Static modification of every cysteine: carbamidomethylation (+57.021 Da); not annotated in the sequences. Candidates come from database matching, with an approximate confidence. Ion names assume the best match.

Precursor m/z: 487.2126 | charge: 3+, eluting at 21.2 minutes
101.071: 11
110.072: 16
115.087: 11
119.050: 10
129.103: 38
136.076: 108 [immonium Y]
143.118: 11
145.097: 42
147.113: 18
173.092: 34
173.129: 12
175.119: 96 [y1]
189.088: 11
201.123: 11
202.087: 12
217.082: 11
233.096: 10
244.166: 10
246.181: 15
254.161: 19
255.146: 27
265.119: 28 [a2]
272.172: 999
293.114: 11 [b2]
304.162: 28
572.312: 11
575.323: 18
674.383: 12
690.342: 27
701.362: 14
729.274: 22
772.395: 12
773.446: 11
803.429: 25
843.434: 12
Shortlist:
1. YEEM[+15.9949]AAEADKMR (confidence 0.35)
2. YEEMAAEADKM[+15.9949]R (confidence 0.25)
The site of the modification is ambiguous.
Observed mass: 1458.616 Da

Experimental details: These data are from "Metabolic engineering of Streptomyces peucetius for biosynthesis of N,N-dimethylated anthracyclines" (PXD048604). Origin (species): Streptomyces peucetius subsp. caesius. Cleaved with trypsin. Setup: Q Exactive HF, HCD.